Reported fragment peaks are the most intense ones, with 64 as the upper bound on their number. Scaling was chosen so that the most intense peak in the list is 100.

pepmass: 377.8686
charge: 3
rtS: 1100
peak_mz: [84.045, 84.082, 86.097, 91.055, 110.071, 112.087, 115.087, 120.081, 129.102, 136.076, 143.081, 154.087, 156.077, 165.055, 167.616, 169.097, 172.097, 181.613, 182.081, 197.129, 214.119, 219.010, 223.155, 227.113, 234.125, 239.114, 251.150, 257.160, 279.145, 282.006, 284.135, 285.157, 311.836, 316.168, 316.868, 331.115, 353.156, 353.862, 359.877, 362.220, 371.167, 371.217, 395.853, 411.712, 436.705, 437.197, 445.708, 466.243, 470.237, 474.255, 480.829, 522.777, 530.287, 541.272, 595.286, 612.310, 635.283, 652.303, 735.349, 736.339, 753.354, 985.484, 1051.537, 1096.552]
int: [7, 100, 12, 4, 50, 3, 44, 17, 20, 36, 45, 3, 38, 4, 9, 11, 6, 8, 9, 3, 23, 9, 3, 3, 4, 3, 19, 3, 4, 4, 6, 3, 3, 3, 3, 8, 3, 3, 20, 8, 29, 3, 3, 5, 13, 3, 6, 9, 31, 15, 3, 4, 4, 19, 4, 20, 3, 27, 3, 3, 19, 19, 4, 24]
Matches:
1. KIHTGERQY (very strong)
Matched intensity: 41%
Backbone bonds with an ion: 6 of 8
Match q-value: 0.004
Order not fixed by the main ion series: K1-I2, R7-Q8
Assigned peaks: 182.081 y1, 466.243 y3, 595.286 y4, 652.303 y5, 753.354 y6, 445.708 y7(2+), 635.283 y5-17, 735.349 y6-18, 436.705 y7-18(2+), 437.197 y7-17(2+), 985.484 y8-18, 362.220 b3-17, 181.613 b3-17(2+), 84.045 imm E-18, 84.082 imm K-17, 86.097 imm L/I, 110.071 imm H, 112.087 imm R-17, 136.076 imm Y

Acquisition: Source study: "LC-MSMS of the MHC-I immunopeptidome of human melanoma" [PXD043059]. The sample originates from Homo sapiens. Sample details: extract: MHC class I immunoprecipitated peptides. There was no protease digestion in this experiment. Instrument = orbitrap.